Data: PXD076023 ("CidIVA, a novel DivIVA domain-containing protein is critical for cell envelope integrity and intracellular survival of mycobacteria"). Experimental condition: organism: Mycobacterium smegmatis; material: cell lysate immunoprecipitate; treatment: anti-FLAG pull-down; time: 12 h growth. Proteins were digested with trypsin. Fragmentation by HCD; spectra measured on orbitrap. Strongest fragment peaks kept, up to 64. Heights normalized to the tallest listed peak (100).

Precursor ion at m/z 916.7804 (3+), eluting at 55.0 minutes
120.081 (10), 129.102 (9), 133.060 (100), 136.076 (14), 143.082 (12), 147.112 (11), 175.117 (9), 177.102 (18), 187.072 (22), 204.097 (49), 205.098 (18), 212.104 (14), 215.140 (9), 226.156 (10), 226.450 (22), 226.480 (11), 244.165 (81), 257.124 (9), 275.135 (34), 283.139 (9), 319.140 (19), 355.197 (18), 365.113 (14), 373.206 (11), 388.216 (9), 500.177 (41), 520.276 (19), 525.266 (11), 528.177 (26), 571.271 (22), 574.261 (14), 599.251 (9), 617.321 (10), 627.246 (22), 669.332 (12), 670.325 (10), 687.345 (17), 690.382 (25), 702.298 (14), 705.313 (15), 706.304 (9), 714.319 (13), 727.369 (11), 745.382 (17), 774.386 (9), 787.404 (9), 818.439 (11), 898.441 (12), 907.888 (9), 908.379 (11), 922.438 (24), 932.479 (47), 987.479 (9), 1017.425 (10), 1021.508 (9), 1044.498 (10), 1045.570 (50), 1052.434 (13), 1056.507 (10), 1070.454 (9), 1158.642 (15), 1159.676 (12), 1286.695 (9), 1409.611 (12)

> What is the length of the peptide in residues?
25 residues.

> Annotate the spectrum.
| m/z | ion |
|---|---|
| 120.081 | Imm-F |
| 129.102 | y1-H2O+ |
| 147.112 | y1+ |
| 177.102 | a2+ |
| 205.098 | b2+ |
| 226.156 | y2-H2O+ |
| 244.165 | y2+ |
| 283.139 | internal-NPA |
| 319.140 | b3+ |
| 355.197 | y3-H2O+ |
| 373.206 | y3+ |
| 520.276 | y4+ |
| 571.271 | internal-PASLSD |
| 574.261 | b6+ |
| 669.332 | b7-H2O+ |
| 670.325 | b7-NH3+ |
| 687.345 | b7+ |
| 690.382 | y6+ |
| 774.386 | b8+ |
| 818.439 | y7+ |
| 932.479 | y8+ |
| 1045.570 | y9+ |
| 1158.642 | y10+ |
| 1286.695 | y11+ |

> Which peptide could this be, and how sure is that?
* GFNPASLSDPSEMEQLLNQGIFEPK (99%)